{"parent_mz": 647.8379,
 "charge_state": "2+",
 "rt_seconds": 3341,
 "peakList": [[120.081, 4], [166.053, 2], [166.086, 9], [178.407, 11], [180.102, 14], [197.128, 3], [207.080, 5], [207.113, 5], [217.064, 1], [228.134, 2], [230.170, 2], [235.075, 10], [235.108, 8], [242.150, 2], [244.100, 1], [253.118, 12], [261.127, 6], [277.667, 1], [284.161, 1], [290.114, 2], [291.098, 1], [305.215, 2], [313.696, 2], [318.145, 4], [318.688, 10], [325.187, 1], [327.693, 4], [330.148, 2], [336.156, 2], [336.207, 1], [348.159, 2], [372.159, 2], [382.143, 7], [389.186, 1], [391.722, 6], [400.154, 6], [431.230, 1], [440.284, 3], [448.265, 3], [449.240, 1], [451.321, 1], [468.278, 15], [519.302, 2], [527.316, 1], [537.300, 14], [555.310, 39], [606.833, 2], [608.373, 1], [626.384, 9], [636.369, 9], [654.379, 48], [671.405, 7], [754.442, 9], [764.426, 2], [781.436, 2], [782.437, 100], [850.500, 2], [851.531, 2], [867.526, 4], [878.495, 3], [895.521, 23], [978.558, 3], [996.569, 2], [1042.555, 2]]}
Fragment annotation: 120.081 -> Imm-F | 166.086 -> y1 | 207.080 -> int. M(ox)S-CO | 217.064 -> int. M(ox)S-H2O | 228.134 -> int. VQ | 235.075 -> int. M(ox)S | 235.108 -> y2-H2O | 242.150 -> int. QL | 253.118 -> y2 | 261.127 -> int. LM(ox) | 305.215 -> cleaved tag | 330.148 -> int. LM(ox)S-H2O | 336.156 -> y3-CH4SO | 348.159 -> int. LM(ox)S | 382.143 -> y3-H2O | 389.186 -> int. QLM(ox) | 400.154 -> y3 | 440.284 -> a1 | 449.240 -> y4-CH4SO | 468.278 -> b1 | 527.316 -> a2 | 537.300 -> b2-H2O | 555.310 -> b2 | 626.384 -> a3 | 636.369 -> b3-H2O | 654.379 -> b3 | 754.442 -> a4 | 764.426 -> b4-H2O | 782.437 -> b4 | 867.526 -> a5 | 878.495 -> b5-NH3 | 895.521 -> b5 | 978.558 -> b6-CH4SO | 1042.555 -> b6
Best hit: (tmtpro)-YSVQLM(ox)SF
Probability: 99%
Modifications: a TMTpro tag on the N-terminus and oxidation on M6
Molecular formula: C53[13C]7H92N10[15N]2O17S
Calculated mass: 1293.6600 Da
Mass error: +1.0 ppm
Bonds covered: 7 of 7
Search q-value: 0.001
Taxon: Homo sapiens
Stretches of unproven order: none

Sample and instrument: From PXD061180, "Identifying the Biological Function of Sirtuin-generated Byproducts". Organism: Homo sapiens. Experimental condition: strain: HCT116; material: cell lysate; extract: soluble fraction after 48-58 °C heat gradient; multiplexed treatments: water control, O-acetyl-ADP-ribose, ADP-ribose, nicotinamide, NAD, AMP (1 mM each). Digested with trypsin. Instrument used: Orbitrap Fusion Lumos. Fragmentation used: HCD.